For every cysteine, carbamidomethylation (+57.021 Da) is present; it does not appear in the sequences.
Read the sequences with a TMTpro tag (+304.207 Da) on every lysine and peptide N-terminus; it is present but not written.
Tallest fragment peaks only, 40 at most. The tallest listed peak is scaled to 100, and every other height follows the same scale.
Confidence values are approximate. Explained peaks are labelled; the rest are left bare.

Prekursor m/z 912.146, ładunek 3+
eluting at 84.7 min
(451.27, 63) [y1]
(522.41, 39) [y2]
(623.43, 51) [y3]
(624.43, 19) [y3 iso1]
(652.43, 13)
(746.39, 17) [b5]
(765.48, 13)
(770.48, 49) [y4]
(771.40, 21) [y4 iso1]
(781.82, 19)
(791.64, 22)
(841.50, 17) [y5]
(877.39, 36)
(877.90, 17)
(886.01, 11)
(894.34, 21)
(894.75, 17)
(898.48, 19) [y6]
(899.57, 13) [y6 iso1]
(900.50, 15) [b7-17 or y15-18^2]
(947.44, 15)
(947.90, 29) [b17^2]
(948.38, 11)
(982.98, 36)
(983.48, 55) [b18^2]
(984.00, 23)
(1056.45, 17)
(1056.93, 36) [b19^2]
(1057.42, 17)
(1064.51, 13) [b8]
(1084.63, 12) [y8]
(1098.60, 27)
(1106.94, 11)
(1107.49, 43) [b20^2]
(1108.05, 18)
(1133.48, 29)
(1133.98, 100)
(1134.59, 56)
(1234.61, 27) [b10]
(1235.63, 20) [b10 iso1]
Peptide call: ELGAANGFAVDATEDAGAFTAK
Confidence: 90%
Theoretical neutral mass: 2733.4107 Da
Explained intensity: 51%
Cleavages seen: 10 of 21
Measured neutral mass: 2733.416 Da
Stretches of unproven order: E1-A5, N6-F8, A9-V10, D11-E14, D15-A16

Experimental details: The sample comes from Streptomyces formicae. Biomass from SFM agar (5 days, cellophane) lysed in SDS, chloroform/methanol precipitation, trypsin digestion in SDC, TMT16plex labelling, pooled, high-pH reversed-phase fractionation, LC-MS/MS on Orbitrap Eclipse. Sample conditions: material: whole-cell biomass; medium: SFM agar; time: 5 days growth. enzyme=trypsin. MS instrument: Orbitrap Eclipse | fragmentation: CID. Fragment m/z values are accurate only to about 0.5.